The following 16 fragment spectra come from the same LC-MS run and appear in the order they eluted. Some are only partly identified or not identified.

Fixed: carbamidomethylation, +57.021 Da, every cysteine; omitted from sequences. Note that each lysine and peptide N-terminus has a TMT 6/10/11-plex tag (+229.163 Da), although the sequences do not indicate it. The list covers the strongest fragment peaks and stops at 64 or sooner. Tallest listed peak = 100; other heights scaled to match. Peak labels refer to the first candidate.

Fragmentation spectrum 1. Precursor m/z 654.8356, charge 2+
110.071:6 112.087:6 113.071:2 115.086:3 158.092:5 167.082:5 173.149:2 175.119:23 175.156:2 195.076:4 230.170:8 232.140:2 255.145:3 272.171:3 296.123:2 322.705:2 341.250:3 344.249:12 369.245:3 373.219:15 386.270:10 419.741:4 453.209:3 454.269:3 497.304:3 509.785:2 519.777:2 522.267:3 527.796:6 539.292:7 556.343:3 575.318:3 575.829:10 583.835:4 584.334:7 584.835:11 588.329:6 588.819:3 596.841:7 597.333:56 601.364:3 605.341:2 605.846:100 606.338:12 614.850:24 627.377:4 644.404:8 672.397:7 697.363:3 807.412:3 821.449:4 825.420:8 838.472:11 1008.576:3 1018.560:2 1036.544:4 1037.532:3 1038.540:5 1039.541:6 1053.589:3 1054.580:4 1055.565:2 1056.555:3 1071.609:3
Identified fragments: 175.119 [y1], 373.219 [y3], 386.270 [b1], 601.364 [b3], 672.397 [b4], 158.092 [y1-NH3], 539.292 [y5-H3PO4], 697.363 [y7-H3PO4], 825.420 [y8-H3PO4], 497.304 [b2-NH3], 584.334 [b3-NH3], 838.472 [b6-H3PO4], 419.741 [b6-H3PO4++], 644.404 [a4], 605.846 [precursor-H3PO4++], 112.087 [Imm-R-NH3], 230.170 [intact tag]
Proposed peptide: RQSAPS[Phospho]PTR
Probability correct: 0.99
Mods: phosphorylation on S6
Formula: C48[13C]4H91N17[15N]O19P
Observed mass: 1307.657 Da

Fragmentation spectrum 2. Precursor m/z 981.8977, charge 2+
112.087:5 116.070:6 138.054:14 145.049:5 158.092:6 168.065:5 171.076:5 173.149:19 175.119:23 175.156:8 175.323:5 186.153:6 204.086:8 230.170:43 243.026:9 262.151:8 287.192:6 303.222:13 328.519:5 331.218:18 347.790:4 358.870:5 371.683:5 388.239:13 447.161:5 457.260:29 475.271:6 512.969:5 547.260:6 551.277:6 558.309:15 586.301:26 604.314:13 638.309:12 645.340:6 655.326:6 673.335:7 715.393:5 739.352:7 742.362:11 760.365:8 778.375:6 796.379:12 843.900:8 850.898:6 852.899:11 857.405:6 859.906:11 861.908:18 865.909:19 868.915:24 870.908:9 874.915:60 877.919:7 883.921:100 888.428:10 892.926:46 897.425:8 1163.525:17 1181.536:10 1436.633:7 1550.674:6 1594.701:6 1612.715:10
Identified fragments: 175.119 [y1], 262.151 [y2], 551.277 [y5], 638.309 [y6], 739.352 [y7], 796.379 [y8], 331.218 [b1], 388.239 [b2], 475.271 [b3], 604.314 [b4], 158.092 [y1-NH3], 778.375 [y8-H2O], 457.260 [b3-H2O], 586.301 [b4-H2O], 673.335 [b5-H3PO4], 760.365 [b6-H3PO4], 888.428 [b7-H3PO4], 303.222 [a1], 112.087 [Imm-R-NH3], 230.170 [intact tag]
Proposed peptide: TGSES[Phospho]SQT[Phospho]GTSTTSSR
Probability correct: 0.40
Alternatives: TGSESS[Phospho]QT[Phospho]GTSTTSSR (0.25); TGSES[Phospho]S[Phospho]QTGTSTTSSR (0.20)
Observed mass: 1961.781 Da

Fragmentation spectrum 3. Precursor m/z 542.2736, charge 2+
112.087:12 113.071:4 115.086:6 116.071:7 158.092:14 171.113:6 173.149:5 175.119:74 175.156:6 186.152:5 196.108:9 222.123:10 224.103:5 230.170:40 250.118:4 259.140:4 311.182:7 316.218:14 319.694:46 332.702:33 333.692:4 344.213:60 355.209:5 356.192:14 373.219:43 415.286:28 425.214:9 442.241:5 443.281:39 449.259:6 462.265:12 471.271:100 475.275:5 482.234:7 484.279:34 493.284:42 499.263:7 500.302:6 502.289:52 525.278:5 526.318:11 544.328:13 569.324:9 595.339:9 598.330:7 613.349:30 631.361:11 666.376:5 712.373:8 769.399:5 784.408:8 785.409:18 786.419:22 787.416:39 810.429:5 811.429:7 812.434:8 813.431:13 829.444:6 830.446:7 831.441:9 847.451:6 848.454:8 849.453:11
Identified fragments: 175.119 [y1], 373.219 [y3], 344.213 [b1], 443.281 [b2], 544.328 [b3], 158.092 [y1-NH3], 259.140 [y2-NH3], 355.209 [y3-H2O], 356.192 [y3-NH3], 442.241 [y4-H3PO4], 526.318 [b3-H2O], 613.349 [b4-H3PO4], 316.218 [a1], 415.286 [a2], 493.284 [precursor-H3PO4++], 112.087 [Imm-R-NH3], 230.170 [intact tag]
Proposed peptide: NVTS[Phospho]PTR
Probability correct: 0.99
Mods: phosphorylation on S4
Formula: C39[13C]4H76N12[15N]O17P
Observed mass: 1082.533 Da

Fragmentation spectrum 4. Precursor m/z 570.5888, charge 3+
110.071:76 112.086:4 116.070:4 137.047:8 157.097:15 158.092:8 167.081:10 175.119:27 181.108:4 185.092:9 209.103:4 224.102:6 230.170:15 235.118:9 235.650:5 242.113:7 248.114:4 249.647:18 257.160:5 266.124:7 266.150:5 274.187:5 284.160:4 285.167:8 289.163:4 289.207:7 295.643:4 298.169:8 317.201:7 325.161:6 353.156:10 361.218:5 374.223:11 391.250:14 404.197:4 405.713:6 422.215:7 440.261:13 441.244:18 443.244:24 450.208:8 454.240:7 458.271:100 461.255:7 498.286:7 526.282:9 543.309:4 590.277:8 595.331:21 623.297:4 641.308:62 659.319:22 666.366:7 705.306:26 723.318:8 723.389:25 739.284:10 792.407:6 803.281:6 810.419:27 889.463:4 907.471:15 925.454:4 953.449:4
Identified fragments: 175.119 [y1], 274.187 [y2], 361.218 [y3], 458.271 [y4], 595.331 [y5], 298.169 [y5++], 666.366 [y6], 723.389 [y7], 810.419 [y8], 405.713 [y8++], 907.471 [y9], 454.240 [y9++], 317.201 [b1], 374.223 [b2], 803.281 [b5], 158.092 [y1-NH3], 257.160 [y2-NH3], 440.261 [y4-H2O], 441.244 [y4-NH3], 289.163 [y5-H2O++], 792.407 [y8-H2O], 889.463 [y9-H2O], 443.244 [b3-H3PO4], 590.277 [b4-H3PO4], 705.306 [b5-H3PO4], 739.284 [b5-CH4SO], 289.207 [a1], 157.097 [internal PS-CO], 167.081 [internal PS-H2O], 181.108 [internal AH-CO], 185.092 [internal PS], 209.103 [internal AH], 224.102 [internal PSG-H2O], 235.118 [internal HP], 242.113 [internal PSG], 266.124 [internal GAH], 266.150 [internal PSV-H2O], 284.160 [internal PSV], 353.156 [internal SGAH], 450.208 [internal PSGAH], 110.071 [Imm-H], 112.086 [Imm-R-NH3], 230.170 [intact tag]
Proposed peptide: SGS[Phospho]M[Oxidation]DPSGAHPSVR
Probability correct: 0.99
Mods: phosphorylation on S3 and oxidation on M4
Formula: C63[13C]4H110N20[15N]O27PS
Observed mass: 1708.745 Da

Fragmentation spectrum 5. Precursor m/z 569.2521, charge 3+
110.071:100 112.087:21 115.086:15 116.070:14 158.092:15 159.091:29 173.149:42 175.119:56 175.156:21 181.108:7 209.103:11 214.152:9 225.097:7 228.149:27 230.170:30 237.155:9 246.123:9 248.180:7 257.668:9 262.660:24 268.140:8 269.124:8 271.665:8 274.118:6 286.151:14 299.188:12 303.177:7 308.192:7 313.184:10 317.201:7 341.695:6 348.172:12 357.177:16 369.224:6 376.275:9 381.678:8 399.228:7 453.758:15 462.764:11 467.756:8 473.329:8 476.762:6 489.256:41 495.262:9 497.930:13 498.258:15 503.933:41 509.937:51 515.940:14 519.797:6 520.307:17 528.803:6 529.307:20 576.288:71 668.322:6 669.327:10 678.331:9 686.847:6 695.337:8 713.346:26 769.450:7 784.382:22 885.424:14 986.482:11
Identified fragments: 175.119 [y1], 303.177 [y2], 489.256 [y3], 576.288 [y4], 713.346 [y5], 357.177 [y5++], 784.382 [y6], 885.424 [y7], 317.201 [b1], 237.155 [b2++], 158.092 [y1-NH3], 286.151 [y2-NH3], 695.337 [y5-H2O], 348.172 [y5-H2O++], 228.149 [b2-H2O++], 271.665 [b3-H3PO4++], 181.108 [internal AH-CO], 209.103 [internal AH], 225.097 [internal HS], 246.123 [internal SW-CO], 274.118 [internal SW], 110.071 [Imm-H], 112.087 [Imm-R-NH3], 159.091 [Imm-W], 230.170 [intact tag]
Proposed peptide: SRS[Phospho]T[Phospho]TAHSWQR
Probability correct: 0.40
Alternatives: S[Phospho]RS[Phospho]TTAHSWQR (0.35); S[Phospho]RST[Phospho]TAHSWQR (0.15)
Observed mass: 1704.734 Da

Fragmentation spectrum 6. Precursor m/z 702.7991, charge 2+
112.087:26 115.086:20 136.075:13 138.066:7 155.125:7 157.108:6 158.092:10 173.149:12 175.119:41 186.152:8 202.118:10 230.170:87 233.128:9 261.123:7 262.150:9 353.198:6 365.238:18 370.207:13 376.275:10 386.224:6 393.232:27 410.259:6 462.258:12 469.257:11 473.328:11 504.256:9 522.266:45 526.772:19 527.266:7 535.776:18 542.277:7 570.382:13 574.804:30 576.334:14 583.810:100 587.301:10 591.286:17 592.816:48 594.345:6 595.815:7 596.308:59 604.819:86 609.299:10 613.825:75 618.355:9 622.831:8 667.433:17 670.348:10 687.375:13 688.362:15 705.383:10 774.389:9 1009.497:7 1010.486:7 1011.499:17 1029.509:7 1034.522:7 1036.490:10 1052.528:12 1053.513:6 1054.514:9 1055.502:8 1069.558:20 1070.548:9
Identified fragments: 175.119 [y1], 262.150 [y2], 522.266 [y4], 393.232 [b1], 157.108 [y1-H2O], 158.092 [y1-NH3], 504.256 [y4-H2O], 591.286 [y5-H3PO4], 462.258 [b2-H3PO4], 618.355 [b3-H3PO4], 365.238 [a1], 112.087 [Imm-R-NH3], 136.075 [Imm-Y], 230.170 [intact tag]
Proposed peptide: YS[Phospho]RS[Phospho]PYSR
Probability correct: 0.90
Alternatives: YS[Phospho]RSPYS[Phospho]R (0.05)
Mods: phosphorylation on S2 and phosphorylation on S4
Formula: C52[13C]4H88N15[15N]O22P2
Observed mass: 1403.584 Da

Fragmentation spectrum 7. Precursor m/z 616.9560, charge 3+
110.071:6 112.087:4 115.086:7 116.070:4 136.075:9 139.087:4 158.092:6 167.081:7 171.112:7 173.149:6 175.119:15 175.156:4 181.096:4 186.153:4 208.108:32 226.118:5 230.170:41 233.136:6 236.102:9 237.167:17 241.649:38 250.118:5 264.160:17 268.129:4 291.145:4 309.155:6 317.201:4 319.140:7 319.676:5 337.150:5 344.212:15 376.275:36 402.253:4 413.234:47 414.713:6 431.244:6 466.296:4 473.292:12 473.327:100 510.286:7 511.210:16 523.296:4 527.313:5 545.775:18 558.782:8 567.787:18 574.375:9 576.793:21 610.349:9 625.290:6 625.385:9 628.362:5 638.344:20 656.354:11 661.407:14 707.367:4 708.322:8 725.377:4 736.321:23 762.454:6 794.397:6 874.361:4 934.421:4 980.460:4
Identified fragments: 376.275 [y1], 473.327 [y2], 237.167 [y2++], 574.375 [y3], 661.407 [y4], 762.454 [y5], 344.212 [b1], 511.210 [b2], 736.321 [b4], 413.234 [b2-H3PO4], 510.286 [b3-H3PO4], 638.344 [b4-H3PO4], 725.377 [b5-H3PO4], 708.322 [a4], 226.118 [internal PQ], 230.170 [intact tag]
Proposed peptide: NS[Phospho]PQSS[Phospho]PTSTPK
Probability correct: 0.98
Mods: phosphorylation on S2 and phosphorylation on S6
Formula: C66[13C]8H125N17[15N]2O31P2
Observed mass: 1847.846 Da

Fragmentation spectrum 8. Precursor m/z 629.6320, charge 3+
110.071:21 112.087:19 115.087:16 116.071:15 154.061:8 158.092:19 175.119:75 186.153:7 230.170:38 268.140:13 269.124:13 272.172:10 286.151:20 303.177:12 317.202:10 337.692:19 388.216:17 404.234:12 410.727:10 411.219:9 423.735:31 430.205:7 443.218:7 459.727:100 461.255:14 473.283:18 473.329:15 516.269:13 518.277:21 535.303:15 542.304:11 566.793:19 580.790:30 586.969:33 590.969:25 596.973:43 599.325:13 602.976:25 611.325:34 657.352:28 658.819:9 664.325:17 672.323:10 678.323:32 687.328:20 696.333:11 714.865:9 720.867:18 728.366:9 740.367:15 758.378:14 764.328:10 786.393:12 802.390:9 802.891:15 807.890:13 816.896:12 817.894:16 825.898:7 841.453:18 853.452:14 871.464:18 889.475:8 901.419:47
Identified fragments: 175.119 [y1], 303.177 [y2], 473.283 [y4], 317.202 [b1], 404.234 [b2], 461.255 [b3], 518.277 [b4], 337.692 [b5++], 459.727 [b7++], 516.269 [b8++], 580.790 [b9++], 158.092 [y1-NH3], 286.151 [y2-NH3], 542.304 [y5-H3PO4], 758.378 [y7-H3PO4], 871.464 [y8-H3PO4], 657.352 [b5-NH3], 786.393 [b6-NH3], 901.419 [b7-NH3], 658.819 [b11-H3PO4++], 687.328 [b12-H3PO4++], 596.973 [precursor-H3PO4+++], 112.087 [Imm-R-NH3], 230.170 [intact tag]
Proposed peptide: SSGGREDLESS[Phospho]GLQR
Probability correct: 0.90
Alternatives: SSGGREDLES[Phospho]SGLQR (0.05)
Mods: phosphorylation on S11
Formula: C69[13C]4H125N23[15N]O32P
Observed mass: 1885.874 Da

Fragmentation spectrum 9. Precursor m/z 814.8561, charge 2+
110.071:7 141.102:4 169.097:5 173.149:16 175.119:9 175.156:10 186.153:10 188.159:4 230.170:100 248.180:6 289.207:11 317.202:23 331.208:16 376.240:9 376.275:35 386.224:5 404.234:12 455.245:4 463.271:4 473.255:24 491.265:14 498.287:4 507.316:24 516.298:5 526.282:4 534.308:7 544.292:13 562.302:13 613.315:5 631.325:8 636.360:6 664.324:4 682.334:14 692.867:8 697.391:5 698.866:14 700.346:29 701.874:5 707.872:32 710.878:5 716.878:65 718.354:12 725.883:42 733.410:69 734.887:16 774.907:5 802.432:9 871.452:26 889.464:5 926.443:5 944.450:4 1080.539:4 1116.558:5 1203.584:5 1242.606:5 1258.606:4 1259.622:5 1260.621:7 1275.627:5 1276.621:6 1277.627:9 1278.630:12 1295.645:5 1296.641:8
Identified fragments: 376.275 [y1], 507.316 [y2], 636.360 [y3], 733.410 [y4], 317.202 [b1], 404.234 [b2], 491.265 [b3], 562.302 [b4], 802.432 [y5-H3PO4], 386.224 [b2-H2O], 473.255 [b3-H2O], 544.292 [b4-H2O], 631.325 [b5-H3PO4], 289.207 [a1], 376.240 [a2], 463.271 [a3], 534.308 [a4], 230.170 [intact tag]
Proposed peptide: SSSAS[Phospho]S[Phospho]PEMK
Probability correct: 0.90
Alternatives: SSS[Phospho]ASS[Phospho]PEMK (0.05)
Mods: phosphorylation on S5 and phosphorylation on S6
Formula: C55[13C]8H109N13[15N]2O28P2S
Observed mass: 1627.698 Da

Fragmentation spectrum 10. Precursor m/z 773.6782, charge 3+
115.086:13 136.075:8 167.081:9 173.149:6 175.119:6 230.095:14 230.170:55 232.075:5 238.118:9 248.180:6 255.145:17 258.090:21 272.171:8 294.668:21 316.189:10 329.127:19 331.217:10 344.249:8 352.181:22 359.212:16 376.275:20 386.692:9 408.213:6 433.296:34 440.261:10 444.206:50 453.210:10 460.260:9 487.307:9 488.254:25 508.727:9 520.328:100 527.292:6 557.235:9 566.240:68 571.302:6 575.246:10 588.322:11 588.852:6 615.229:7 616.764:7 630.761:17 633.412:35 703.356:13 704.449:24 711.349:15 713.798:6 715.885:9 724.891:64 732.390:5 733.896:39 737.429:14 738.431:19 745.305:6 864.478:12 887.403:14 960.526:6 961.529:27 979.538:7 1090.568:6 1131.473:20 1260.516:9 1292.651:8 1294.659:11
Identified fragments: 376.275 [y1], 433.296 [y2], 520.328 [y3], 633.412 [y4], 704.449 [y5], 864.478 [y6], 961.529 [y7], 1090.568 [y8], 294.668 [b3++], 703.356 [b4], 352.181 [b4++], 615.229 [b8++], 571.302 [b3-NH3], 386.692 [b5-H3PO4++], 887.403 [b6-H3PO4], 444.206 [b6-H3PO4++], 508.727 [b7-H3PO4++], 1131.473 [b8-H3PO4], 566.240 [b8-H3PO4++], 1260.516 [b9-H3PO4], 630.761 [b9-H3PO4++], 230.095 [internal PC-CO], 232.075 [internal CA], 258.090 [internal PC], 329.127 [internal PCA], 230.170 [intact tag]
Proposed peptide: RSDDS[Phospho]DEDEPCAISGK
Probability correct: 0.99
Mods: phosphorylation on S5
Formula: C84[13C]8H150N23[15N]2O40PS
Observed mass: 2318.013 Da

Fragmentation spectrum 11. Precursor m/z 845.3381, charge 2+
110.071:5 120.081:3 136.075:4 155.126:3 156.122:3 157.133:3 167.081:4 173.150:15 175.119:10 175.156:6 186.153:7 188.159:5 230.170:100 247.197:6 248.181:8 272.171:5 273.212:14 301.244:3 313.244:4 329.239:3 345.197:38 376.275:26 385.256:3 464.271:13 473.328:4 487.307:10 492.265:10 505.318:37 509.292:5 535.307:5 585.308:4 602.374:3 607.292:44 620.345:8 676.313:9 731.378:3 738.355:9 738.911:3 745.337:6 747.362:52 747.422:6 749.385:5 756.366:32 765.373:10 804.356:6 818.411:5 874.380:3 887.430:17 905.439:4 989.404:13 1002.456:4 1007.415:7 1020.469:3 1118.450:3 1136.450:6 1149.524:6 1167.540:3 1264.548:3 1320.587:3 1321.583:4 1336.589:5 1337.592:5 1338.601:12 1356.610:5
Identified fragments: 376.275 [y1], 505.318 [y2], 620.345 [y3], 749.385 [y4], 345.197 [b1], 492.265 [b2], 607.292 [b3], 487.307 [y2-H2O], 731.378 [y4-H2O], 818.411 [y5-H3PO4], 676.313 [b4-H3PO4], 464.271 [a2], 120.081 [Imm-F], 230.170 [intact tag]
Proposed peptide: DFDS[Phospho]S[Phospho]EDEK
Probability correct: 0.99
Mods: phosphorylation on S4 and phosphorylation on S5
Formula: C59[13C]8H104N12[15N]2O32P2
Observed mass: 1688.662 Da

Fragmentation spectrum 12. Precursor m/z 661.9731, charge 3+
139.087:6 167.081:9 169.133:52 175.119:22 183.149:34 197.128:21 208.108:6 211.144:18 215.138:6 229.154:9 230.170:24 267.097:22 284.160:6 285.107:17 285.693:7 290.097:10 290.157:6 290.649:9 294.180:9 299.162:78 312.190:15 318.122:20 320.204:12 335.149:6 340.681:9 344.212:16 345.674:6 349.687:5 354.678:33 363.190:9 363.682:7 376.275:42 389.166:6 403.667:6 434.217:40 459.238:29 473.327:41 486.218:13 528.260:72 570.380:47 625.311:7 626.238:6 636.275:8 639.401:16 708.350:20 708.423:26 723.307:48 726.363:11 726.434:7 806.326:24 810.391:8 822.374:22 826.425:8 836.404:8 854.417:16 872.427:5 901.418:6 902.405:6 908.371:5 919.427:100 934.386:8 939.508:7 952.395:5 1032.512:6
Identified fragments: 175.119 [y1], 335.149 [y2], 434.217 [y3], 636.275 [y5], 723.307 [y6], 822.374 [y7], 919.427 [y8], 1032.512 [y9], 344.212 [b1], 459.238 [b2], 626.238 [b3], 952.395 [b6], 318.122 [y2-NH3], 901.418 [y8-H2O], 902.405 [y8-NH3], 528.260 [b3-H3PO4], 625.311 [b4-H3PO4], 726.363 [b5-H3PO4], 806.326 [b5-H2O], 854.417 [b6-H3PO4], 934.386 [b6-H2O], 169.133 [internal PV-CO], 183.149 [internal IP-CO], 197.128 [internal PV], 211.144 [internal IP], 284.160 [internal PVS], 290.097 [internal SSD], 389.166 [internal VSSD], 486.218 [internal PVSSD], 230.170 [intact tag]
Proposed peptide: NDS[Phospho]PTQIPVSSDVCR
Probability correct: 0.99
Mods: phosphorylation on S3
Formula: C75[13C]4H132N22[15N]O32PS
Observed mass: 1982.897 Da

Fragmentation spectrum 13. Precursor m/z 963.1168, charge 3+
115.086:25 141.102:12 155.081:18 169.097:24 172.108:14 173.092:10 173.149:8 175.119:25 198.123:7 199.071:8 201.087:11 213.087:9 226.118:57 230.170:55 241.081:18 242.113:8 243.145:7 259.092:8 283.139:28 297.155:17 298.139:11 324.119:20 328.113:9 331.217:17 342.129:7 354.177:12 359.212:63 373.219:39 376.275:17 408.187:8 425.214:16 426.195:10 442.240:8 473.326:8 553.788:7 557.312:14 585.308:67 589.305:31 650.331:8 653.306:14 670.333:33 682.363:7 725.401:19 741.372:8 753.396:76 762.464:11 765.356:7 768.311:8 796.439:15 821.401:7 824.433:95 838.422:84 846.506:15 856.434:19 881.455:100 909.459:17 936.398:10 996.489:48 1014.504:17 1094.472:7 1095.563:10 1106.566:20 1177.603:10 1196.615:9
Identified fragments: 175.119 [y1], 373.219 [y3], 768.311 [y6], 936.398 [y8], 1094.472 [y10], 359.212 [b1], 585.308 [b3], 682.363 [b4], 753.396 [b5], 824.433 [b6], 881.455 [b7], 1106.566 [b9], 1177.603 [b10], 442.240 [y4-H3PO4], 670.333 [y6-H3PO4], 741.372 [y7-H3PO4], 838.422 [y8-H3PO4], 909.459 [y9-H3PO4], 996.489 [y10-H3PO4], 1095.563 [y11-H3PO4], 1196.615 [y12-H3PO4], 331.217 [a1], 557.312 [a3], 725.401 [a5], 796.439 [a6], 141.102 [internal PA-CO], 155.081 [internal GP], 169.097 [internal PA], 173.092 [internal AT], 198.123 [internal PQ-CO], 201.087 [internal AE], 226.118 [internal PQ], 241.081 [internal EE-H2O], 259.092 [internal EE], 283.139 [internal GPQ], 297.155 [internal PQA], 298.139 [internal EPA], 354.177 [internal AGPQ], 426.195 [internal PQAE], 230.170 [intact tag]
Proposed peptide: EPEPAAGPQAEESATVSAPAPMS[Phospho]PTR
Probability correct: 0.99
Mods: phosphorylation on S23
Formula: C116[13C]4H193N31[15N]O46PS
Observed mass: 2886.329 Da

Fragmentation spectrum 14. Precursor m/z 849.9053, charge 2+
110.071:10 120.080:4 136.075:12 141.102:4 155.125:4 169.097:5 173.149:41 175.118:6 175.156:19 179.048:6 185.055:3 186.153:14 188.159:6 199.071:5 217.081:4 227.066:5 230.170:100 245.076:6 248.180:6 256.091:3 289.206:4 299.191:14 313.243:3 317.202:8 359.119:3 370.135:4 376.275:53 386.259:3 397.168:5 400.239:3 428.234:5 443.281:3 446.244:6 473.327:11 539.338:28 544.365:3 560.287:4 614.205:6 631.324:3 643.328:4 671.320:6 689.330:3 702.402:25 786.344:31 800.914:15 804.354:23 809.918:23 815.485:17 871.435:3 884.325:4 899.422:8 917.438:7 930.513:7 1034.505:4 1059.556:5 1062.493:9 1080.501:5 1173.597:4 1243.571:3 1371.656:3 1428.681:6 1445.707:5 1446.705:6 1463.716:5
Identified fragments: 376.275 [y1], 539.338 [y2], 702.402 [y3], 815.485 [y4], 930.513 [y5], 1059.556 [y6], 1173.597 [y7], 397.168 [b1], 884.325 [b5], 428.234 [b2-H3PO4], 671.320 [b4-H3PO4], 786.344 [b5-H3PO4], 899.422 [b6-H3PO4], 1062.493 [b7-H3PO4], 800.914 [precursor-H3PO4++], 359.119 [internal NED], 136.075 [Imm-Y], 230.170 [intact tag]
Proposed peptide: S[Phospho]ENEDIYYK
Probability correct: 0.99
Mods: phosphorylation on S1
Formula: C67[13C]8H114N13[15N]2O27P
Observed mass: 1697.796 Da

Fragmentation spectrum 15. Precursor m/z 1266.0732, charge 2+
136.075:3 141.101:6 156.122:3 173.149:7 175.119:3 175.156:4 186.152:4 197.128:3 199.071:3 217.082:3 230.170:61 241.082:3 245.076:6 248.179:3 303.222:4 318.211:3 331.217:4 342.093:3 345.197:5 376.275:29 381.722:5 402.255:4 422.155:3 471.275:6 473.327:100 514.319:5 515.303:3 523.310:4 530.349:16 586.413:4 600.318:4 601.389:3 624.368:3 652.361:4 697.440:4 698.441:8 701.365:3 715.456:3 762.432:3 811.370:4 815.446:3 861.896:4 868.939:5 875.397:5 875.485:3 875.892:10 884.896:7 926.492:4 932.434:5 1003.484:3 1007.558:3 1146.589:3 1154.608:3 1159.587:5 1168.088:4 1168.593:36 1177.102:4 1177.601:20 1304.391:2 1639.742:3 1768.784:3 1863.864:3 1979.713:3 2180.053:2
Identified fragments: 376.275 [y1], 473.327 [y2], 586.413 [y3], 715.456 [y4], 1007.558 [y6], 331.217 [b1], 402.255 [b2], 697.440 [y4-H2O], 471.275 [b3-H3PO4], 600.318 [b4-H3PO4], 701.365 [b5-H3PO4], 303.222 [a1], 422.155 [internal EYE], 136.075 [Imm-Y], 230.170 [intact tag]
Proposed peptide: TAS[Phospho]ETRS[Phospho]EGSEYEEIPK
Probability correct: 0.40
Alternatives: TAS[Phospho]ETRSEGS[Phospho]EYEEIPK (0.40); TASETRS[Phospho]EGS[Phospho]EYEEIPK (0.10)
Observed mass: 2530.132 Da

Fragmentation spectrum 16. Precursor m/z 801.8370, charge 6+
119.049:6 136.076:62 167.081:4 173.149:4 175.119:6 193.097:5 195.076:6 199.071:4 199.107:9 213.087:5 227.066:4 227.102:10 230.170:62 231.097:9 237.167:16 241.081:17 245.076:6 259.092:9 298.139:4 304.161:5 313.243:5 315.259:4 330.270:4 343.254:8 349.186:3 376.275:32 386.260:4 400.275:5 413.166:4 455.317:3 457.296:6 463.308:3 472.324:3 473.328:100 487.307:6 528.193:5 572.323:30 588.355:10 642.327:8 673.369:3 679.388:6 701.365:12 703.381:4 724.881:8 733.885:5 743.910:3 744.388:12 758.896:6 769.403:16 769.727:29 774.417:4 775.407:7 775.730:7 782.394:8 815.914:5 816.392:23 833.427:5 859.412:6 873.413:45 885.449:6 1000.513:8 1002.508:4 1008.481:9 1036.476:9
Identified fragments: 376.275 [y1], 473.328 [y2], 237.167 [y2++], 588.355 [y3], 703.381 [y4], 774.417 [y5], 1000.513 [y7], 679.388 [y8++], 743.910 [y9++], 343.254 [b1], 400.275 [b2], 457.296 [b3], 572.323 [b4], 701.365 [b5], 816.392 [b6], 873.413 [b7], 1036.476 [b8], 455.317 [y2-H2O], 885.449 [y6-H2O], 315.259 [a1], 673.369 [a5], 1008.481 [a8], 199.107 [internal PE-CO], 213.087 [internal DP], 227.066 [internal DE-H2O], 227.102 [internal PE], 231.097 [internal ET], 241.081 [internal EE-H2O], 245.076 [internal DE], 259.092 [internal EE], 298.139 [internal PEA], 413.166 [internal PEAD], 487.307 [internal EK], 528.193 [internal PEADD], 136.076 [Imm-Y], 230.170 [intact tag]
Proposed peptide: LGGDEDGYEEEEDENS[Phospho]RQSEDDDS[Phospho]ETEKPEADDPK
Probability correct: 0.25
Alternatives: LGGDEDGYEEEEDENSRQS[Phospho]EDDDS[Phospho]ETEKPEADDPK (0.25); LGGDEDGYEEEEDENS[Phospho]RQS[Phospho]EDDDSETEKPEADDPK (0.15); LGGDEDGYEEEEDENS[Phospho]RQSEDDDSET[Phospho]EKPEADDPK (0.10)
Observed mass: 4804.978 Da

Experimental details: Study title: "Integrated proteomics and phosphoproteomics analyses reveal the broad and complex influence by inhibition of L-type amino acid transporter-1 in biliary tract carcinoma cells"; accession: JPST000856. Sample: Homo sapiens. Four biliary tract cancer cell lines were treated with the LAT1-specific inhibitor JPH203 to examine changes in protein expression and phosphorylation signalling. Treated and control samples of each cell line were labelled with tandem mass tags and analysed as whole proteome and as IMAC-enriched phosphoproteome, each labelled set split into several fractions. Conditions of this sample: strain: KKU-055; material: biliary tract cancer cells; extract: IMAC phosphopeptide enrichment. Peptides were produced with trypsin as the protease. The instrument was Q Exactive.